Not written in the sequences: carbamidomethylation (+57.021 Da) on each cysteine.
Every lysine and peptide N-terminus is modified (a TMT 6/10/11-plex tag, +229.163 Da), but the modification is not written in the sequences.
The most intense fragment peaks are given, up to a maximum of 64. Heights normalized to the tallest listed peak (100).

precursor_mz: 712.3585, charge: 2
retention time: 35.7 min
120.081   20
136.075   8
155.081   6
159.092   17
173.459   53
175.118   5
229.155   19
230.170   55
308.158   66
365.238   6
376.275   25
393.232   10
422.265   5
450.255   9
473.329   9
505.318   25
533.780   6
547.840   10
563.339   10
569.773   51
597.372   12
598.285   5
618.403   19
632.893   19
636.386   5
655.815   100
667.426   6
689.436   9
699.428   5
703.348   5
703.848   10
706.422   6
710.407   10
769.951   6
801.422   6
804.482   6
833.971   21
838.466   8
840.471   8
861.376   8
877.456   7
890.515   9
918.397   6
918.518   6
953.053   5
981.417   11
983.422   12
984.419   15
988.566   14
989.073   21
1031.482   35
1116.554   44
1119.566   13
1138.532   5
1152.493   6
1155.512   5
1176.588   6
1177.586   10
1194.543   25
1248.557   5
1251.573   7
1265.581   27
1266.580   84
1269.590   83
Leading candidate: YGIFQYDGPL with a sodium ion in place of a proton (+21.982 Da) (unlocalised)
Match confidence: 40%
Alternative assignments: something else (60%)
Assigned peaks:
120.081   20 = Imm-F
136.075   8 = Imm-Y
155.081   6 = ?
159.092   17 = ?
173.459   53 = ?
175.118   5 = ?
229.155   19 = y2
230.170   55 = cleaved tag
308.158   66 = ?
365.238   6 = a1
376.275   25 = ?
393.232   10 = b1
422.265   5 = ?
450.255   9 = b2
473.329   9 = ?
505.318   25 = ?
533.780   6 = ?
547.840   10 = ?
563.339   10 = b3
569.773   51 = ?
597.372   12 = ?
598.285   5 = ?
618.403   19 = ?
632.893   19 = ?
636.386   5 = ?
655.815   100 = ?
667.426   6 = ?
689.436   9 = ?
699.428   5 = ?
703.348   5 = p-H2O^2+
703.848   10 = p-NH3^2+
706.422   6 = ?
710.407   10 = b4
769.951   6 = ?
801.422   6 = ?
804.482   6 = ?
833.971   21 = ?
838.466   8 = b5
840.471   8 = ?
861.376   8 = y7
877.456   7 = ?
890.515   9 = ?
918.397   6 = ?
918.518   6 = ?
953.053   5 = ?
981.417   11 = ?
983.422   12 = ?
984.419   15 = ?
988.566   14 = ?
989.073   21 = ?
1031.482   35 = y9
1116.554   44 = ?
1119.566   13 = ?
1138.532   5 = b7
1152.493   6 = ?
1155.512   5 = ?
1176.588   6 = ?
1177.586   10 = ?
1194.543   25 = ?
1248.557   5 = ?
1251.573   7 = ?
1265.581   27 = ?
1266.580   84 = ?
1269.590   83 = ?

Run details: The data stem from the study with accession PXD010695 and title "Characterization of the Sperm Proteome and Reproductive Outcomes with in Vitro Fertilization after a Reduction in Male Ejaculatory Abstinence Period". Organism(s): Homo sapiens. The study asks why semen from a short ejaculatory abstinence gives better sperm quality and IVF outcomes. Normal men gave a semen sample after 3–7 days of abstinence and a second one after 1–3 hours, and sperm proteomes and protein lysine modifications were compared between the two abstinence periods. Sample details: material: sperm from semen; clinical group: normal. The enzyme used for digestion was trypsin. Acquired on Orbitrap Fusion with HCD.